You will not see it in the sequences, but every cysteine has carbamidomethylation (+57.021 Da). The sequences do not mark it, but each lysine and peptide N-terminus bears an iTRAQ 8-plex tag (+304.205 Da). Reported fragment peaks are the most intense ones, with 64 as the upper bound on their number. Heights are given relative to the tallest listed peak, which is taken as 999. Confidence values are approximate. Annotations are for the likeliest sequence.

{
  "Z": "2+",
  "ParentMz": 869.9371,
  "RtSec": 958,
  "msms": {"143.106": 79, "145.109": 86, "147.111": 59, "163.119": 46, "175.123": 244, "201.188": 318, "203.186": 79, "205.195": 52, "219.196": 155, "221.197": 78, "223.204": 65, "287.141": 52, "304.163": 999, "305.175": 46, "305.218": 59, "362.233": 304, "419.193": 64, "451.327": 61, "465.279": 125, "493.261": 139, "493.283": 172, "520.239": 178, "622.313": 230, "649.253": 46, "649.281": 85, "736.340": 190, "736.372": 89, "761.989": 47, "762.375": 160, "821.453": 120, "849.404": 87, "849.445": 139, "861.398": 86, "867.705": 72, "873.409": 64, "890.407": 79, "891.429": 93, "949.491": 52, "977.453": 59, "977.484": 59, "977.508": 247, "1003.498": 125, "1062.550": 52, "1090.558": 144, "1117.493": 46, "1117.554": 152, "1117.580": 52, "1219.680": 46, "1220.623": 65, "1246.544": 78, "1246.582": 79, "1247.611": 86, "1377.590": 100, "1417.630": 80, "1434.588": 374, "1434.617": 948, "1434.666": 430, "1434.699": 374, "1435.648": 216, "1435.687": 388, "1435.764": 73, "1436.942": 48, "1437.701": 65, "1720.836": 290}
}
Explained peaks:
y2: 304.16
y3: 419.19
y4: 520.24
y5: 649.28
y6: 762.38
y7: 890.41
y8: 1003.50
y9: 1117.55
y10: 1246.58
b1: 362.23
b2: 493.28
b3: 622.31
b4: 736.37
b5: 849.45
b6: 977.51
b10: 1435.69
y7-NH3: 873.41
y8-H2O²⁺: 493.26
a2: 465.28
a5: 821.45
ID: GMENLQLETDER, probability 0.99
Modified residues: only the fixed ones
Molecular formula: C64[13C]7H119N20[15N]O27S
Theoretical neutral mass: 1737.8510 Da
Share of listed intensity explained: 40%
Cleavages seen: 10 of 11
Measured neutral mass: 1737.860 Da
Stretches of unproven order: E11-R12

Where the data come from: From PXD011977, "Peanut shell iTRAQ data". The biological material was derived from Arachis hypogaea. Recorded for this sample: run type: fraction series; material: shell; extract: high-pH reversed-phase peptide fraction; itraq channels: mixed treatment conditions. Protease for the digest: trypsin. Which instrument? TripleTOF 5600.